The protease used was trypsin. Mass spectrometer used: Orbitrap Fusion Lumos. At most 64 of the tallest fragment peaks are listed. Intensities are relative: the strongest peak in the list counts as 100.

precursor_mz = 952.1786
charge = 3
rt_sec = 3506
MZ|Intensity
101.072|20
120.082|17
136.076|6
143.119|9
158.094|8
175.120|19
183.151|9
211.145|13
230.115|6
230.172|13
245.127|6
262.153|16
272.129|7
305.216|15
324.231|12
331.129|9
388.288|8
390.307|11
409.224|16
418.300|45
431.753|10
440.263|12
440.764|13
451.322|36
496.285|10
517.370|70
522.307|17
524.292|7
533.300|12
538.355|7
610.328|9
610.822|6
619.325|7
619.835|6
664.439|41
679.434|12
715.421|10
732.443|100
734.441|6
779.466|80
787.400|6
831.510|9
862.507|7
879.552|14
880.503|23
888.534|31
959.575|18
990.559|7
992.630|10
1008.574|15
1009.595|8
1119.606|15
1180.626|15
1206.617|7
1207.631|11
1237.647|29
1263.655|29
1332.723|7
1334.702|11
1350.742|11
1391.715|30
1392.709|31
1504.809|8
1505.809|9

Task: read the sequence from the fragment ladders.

From precursor m/z 952.1786 and charge 3+, the neutral mass comes to 2853.514 Da.

y ladder as read from the C-terminus, with water plus a proton (19.018) as the base:
y1 175.120: +156.102 = R
y2 262.153: +87.033 = S
y3 409.224: +147.071 = F
y4 522.307: +113.083 = L/I
y6 732.443: +210.136 = a gap (could be L/I + P, in either order)
y7 831.510: +99.067 = V
y8 888.534: +57.024 = G
y9 959.575: +71.041 = A
y10 1119.606: +160.031 = C(+57.02)
y12 1263.655: +144.049 = a gap (could be G + S, in either order)
y13 1334.702: +71.047 = A
y14 1391.715: +57.013 = G
y15 1504.809: +113.094 = L/I
From the last y ion to the intact peptide (MH+): 1349.71 = a gap, left open

b series from the N-terminal end, starting value H+ (1.007):
b1 418.300: +417.293 = L/I with the terminal +304.21
b2 517.370: +99.070 = V
b3 664.439: +147.069 = F
b4 779.466: +115.027 = D
b5 880.503: +101.037 = T
b6 1008.574: +128.071 = Q
b8 1180.626: +172.052 = a gap (could be D + G, in either order)
b9 1237.647: +57.021 = G
b10 1350.742: +113.095 = L/I

Together the steps give (+304.21)-LVFDTQ{172.052}GLLGA{144.049}C(+57.02)AGV{210.136}LFSR, with each open stretch written as its mass. L is written for L/I.

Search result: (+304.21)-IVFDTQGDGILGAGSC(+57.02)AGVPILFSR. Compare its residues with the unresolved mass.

- GD: calculated 172.048, observed 172.052
- GS: calculated 144.053, observed 144.049
- PI: calculated 210.137, observed 210.136
Its calculated mass is 2853.502 Da, and the precursor gives 2853.514.

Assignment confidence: 99%
Assigned peaks:
175.120: y1
262.153: y2
409.224: y3
522.307: y4
732.443: y6
831.510: y7
888.534: y8
959.575: y9
1119.606: y10
1206.617: y11
1263.655: y12
1334.702: y13
1391.715: y14
1504.809: y15
418.300: b1
517.370: b2
664.439: b3
779.466: b4
880.503: b5
1008.574: b6
1180.626: b8
1237.647: b9
1350.742: b10
158.094: y1-NH3
245.127: y2-NH3
715.421: y6-NH3
862.507: b5-H2O
990.559: b6-H2O
1332.723: b10-H2O
390.307: a1
183.151: internal PI-CO
211.145: internal PI
230.115: internal TQ
324.231: internal PIL
101.072: imm Q
120.082: imm F
305.216: whole tag
1392.709: y14 iso1
1505.809: y15 iso1